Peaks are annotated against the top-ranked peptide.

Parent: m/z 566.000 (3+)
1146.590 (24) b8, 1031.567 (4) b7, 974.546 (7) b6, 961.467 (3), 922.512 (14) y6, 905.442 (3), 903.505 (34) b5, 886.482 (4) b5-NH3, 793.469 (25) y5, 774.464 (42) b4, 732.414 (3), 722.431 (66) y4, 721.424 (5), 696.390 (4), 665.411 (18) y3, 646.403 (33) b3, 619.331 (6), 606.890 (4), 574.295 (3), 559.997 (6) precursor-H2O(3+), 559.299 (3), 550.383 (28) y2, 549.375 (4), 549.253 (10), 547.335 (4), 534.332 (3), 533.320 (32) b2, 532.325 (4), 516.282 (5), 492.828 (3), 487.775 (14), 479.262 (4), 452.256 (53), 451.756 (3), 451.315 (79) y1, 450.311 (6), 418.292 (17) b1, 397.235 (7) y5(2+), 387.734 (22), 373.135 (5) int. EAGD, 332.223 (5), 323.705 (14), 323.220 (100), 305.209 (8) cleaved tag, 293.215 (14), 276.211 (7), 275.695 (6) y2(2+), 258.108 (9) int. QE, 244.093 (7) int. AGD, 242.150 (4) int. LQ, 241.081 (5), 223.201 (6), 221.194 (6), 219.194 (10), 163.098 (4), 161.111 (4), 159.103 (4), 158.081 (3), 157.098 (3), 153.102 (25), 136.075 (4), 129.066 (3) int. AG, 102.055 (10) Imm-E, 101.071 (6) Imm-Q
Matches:
#1 [iTRAQ8plex]-LDLQEAGDVK[iTRAQ8plex] (firm)
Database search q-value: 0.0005 | Species: Phaeodactylum tricornutum | Measured neutral mass: 1694.978 Da

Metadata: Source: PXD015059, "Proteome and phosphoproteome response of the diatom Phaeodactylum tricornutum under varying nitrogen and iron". The sample was taken from Phaeodactylum tricornutum. Conditions of this sample: material: cells. Digested with trypsin. Measurements were performed with LTQ Orbitrap Velos as the instrument.